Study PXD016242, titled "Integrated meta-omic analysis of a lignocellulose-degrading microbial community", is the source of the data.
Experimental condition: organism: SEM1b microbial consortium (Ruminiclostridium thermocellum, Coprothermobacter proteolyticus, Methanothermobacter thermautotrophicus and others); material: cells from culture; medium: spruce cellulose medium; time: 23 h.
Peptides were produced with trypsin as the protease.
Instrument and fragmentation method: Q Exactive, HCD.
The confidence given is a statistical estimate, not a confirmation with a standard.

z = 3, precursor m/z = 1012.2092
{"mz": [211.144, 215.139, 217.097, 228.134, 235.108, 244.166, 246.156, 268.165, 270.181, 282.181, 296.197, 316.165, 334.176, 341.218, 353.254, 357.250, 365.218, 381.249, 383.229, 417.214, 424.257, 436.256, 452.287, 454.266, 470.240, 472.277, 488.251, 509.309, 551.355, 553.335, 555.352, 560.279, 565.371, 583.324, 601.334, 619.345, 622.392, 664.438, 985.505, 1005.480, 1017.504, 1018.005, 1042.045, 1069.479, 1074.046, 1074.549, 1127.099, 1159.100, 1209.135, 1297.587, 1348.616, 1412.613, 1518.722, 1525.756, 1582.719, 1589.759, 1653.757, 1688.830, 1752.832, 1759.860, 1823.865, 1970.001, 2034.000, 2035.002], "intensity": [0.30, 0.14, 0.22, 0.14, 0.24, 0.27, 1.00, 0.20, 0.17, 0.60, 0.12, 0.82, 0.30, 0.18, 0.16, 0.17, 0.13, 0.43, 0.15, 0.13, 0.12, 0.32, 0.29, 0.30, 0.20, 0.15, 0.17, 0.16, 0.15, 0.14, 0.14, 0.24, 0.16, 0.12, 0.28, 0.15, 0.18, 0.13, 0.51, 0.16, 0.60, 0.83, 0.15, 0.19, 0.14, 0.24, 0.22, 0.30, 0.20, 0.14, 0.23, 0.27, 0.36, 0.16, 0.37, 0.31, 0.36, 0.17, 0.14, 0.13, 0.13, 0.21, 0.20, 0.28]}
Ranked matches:
- FSVLTAVGLLPIAVAGIDIDSM[Oxidation]M[Oxidation]KGAADAR, very high, 99%
Modifications: oxidation on M22 and oxidation on M23
Formula: C133H224N34O42S2
Theoretical neutral mass: 3033.5879 Da
Explained intensity: 73%
Bonds covered: 15 of 29
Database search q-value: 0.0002
Species: Acetivibrio thermocellus
Residues the ladder does not order: F1-S2, L4-A6, G8-L9, P11-I12, G16-I17, I19-D20, S21-K24, G25-D28, A29-R30
Peak identities: 246.156 (y2); 1018.005 (y20++ iso1); 316.165 (b3-H2O); 282.181 (int. PIA); 1017.504 (y20++); 985.505 (y20-CH4SO++); 381.249 (int. GLLP); 1582.719 (y15); 1653.757 (y16); 1518.722 (y15-CH4SO); 1589.759 (y16-CH4SO); 334.176 (b3); 1159.100 (y23++); 452.287 (int. PIAVA); 2035.002 (y20 iso1); 601.334 (b6-H2O); 1412.613 (y13); 560.279 (y6); 235.108 (b2); 1074.549 (y21++ iso1); 1348.616 (y13-CH4SO); 1127.099 (y23-CH4SO++); 217.097 (b2-H2O); 1970.001 (y20-CH4SO); 2034.000 (y20); 1069.479 (y10); 341.218 (int. AVGL); 270.181 (int. VGL); 1688.830 (y17-CH4SO); 1005.480 (y10-CH4SO); 509.309 (int. PIAVAG); 1042.045 (y21-CH4SO++); 619.345 (b6); 1752.832 (y17); 228.134 (int. AVG); 1297.587 (y12); 1074.046 (y21++); 1823.865 (y18); 1759.860 (y18-CH4SO)